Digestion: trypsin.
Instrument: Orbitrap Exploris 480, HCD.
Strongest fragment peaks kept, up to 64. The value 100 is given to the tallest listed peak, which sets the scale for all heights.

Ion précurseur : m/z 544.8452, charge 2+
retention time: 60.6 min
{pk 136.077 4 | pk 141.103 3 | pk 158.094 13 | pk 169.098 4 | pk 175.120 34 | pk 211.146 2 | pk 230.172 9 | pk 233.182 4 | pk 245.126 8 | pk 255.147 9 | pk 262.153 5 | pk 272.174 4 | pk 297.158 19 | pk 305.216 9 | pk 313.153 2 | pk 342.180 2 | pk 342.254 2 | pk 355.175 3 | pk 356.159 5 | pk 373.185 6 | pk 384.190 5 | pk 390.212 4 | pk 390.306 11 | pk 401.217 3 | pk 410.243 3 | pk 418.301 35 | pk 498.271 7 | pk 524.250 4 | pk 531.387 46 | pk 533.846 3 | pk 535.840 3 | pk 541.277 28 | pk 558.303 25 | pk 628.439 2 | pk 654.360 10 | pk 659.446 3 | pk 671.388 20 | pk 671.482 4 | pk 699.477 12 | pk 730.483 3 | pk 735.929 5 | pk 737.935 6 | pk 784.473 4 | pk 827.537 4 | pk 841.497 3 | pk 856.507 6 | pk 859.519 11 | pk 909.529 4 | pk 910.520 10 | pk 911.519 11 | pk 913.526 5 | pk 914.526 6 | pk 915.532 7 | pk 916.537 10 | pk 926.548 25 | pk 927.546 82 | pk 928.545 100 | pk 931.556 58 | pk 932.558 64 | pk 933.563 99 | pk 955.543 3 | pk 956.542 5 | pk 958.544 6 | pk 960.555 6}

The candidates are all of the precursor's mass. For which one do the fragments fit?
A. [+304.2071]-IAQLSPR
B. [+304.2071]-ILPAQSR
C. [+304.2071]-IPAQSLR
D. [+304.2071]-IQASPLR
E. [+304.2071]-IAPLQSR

It is B, [+304.2071]-ILPAQSR.

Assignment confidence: very high, 99%
What each peak is:
m/z 158.09: y(1)-17
m/z 175.12: y(1)
m/z 245.13: y(2)-17
m/z 262.15: y(2)
m/z 297.16: int PAQ
m/z 305.22: whole tag
m/z 373.19: y(3)-17
m/z 384.19: int PAQS
m/z 390.21: y(3)
m/z 390.31: a(1)
m/z 410.24: int LPAQ
m/z 418.30: b(1)
m/z 531.39: b(2)
m/z 535.84: p-18^2
m/z 541.28: y(5)-17
m/z 558.30: y(5)
m/z 628.44: b(3)
m/z 654.36: y(6)-17
m/z 671.39: y(6)
m/z 671.48: a(4)
m/z 699.48: b(4)
m/z 827.54: b(5)